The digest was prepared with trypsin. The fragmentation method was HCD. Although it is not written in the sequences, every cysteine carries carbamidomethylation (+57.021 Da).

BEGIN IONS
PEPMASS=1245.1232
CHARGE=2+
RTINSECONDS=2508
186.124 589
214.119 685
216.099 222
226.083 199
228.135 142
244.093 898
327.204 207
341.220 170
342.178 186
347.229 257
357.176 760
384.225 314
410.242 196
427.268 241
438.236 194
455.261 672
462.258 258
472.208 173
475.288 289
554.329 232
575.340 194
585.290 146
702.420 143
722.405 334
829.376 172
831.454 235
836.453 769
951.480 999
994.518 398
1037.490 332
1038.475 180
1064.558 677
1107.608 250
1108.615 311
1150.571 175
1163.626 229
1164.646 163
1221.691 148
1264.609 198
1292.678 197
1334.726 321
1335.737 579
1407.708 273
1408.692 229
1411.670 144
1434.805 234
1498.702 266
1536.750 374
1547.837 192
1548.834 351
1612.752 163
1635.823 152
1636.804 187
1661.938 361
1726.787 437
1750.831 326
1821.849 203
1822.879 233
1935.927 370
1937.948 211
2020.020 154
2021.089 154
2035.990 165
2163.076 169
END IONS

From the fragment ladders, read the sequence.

Taking the precursor at m/z 1245.1232 with its charge of 2+, we get a neutral mass of 2488.232 Da.

y fragments, read from the C-terminus, starting with one water and one proton (19.018):
y? 347.229: +328.211 = a gap, not read here
y? 462.258: +115.029 = D
y? 575.340: +113.082 = L/I
y? 722.405: +147.065 = F
y? 836.453: +114.048 = N
y? 951.480: +115.027 = tentatively D
y? 1064.558: +113.078 = L/I
y? 1163.626: +99.068 = V
y? 1292.678: +129.052 = E
y? 1407.708: +115.030 = D
y? 1536.750: +129.042 = E
y? 1635.823: +99.073 = V
y? 1750.831: +115.008 = D
y? 1821.849: +71.018 = A
Final y -> MH+: 667.39 = a gap, not read here

In the b series, reading runs from the N-terminus and begins at a proton (1.007):
b2 214.119: +213.112 = a mass that would fit G + R, or N + V
b3 327.204: +113.085 = L/I
b4 384.225: +57.021 = G
b5 455.261: +71.036 = A
b6 554.329: +99.068 = V

Between the cleavages of b 554.329 and y 1821.849, by the precursor mass: 114.07 = N

The steps fix [213.112]LGAVNADVEDEVL[115.027]NFLD[328.211], where a mass stands for residues that they leave open. Mass does not tell L from I, so L stands for either.

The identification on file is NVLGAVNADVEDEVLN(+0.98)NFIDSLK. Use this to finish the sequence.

Gap 213.112 -> NV (213.111)
Gap 115.027 -> N(+0.98) (115.027)
Gap 328.211 -> SLK (328.211)
The whole peptide comes to 2488.233 Da, against 2488.232 measured.

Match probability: 98%
What each peak is:
347.229: y3 +SLK
462.258: y4 +D
575.340: y5 +I
722.405: y6 +F
836.453: y7 +N
951.480: y8 +N(+0.98)
1064.558: y9 +L
1163.626: y10 +V
1292.678: y11 +E
1407.708: y12 +D
1536.750: y13 +E
1635.823: y14 +V
1750.831: y15 +D
1821.849: y16 +A
1935.927: y17 +N
2163.076: y20 +GAV
214.119: b2 +NV
327.204: b3 +L
384.225: b4 +G
455.261: b5 +A
554.329: b6 +V
438.236: b5-NH3
186.124: a2
427.268: a5
228.135: int(GAV)
341.220: int(VLGA)
342.178: int(GAVN)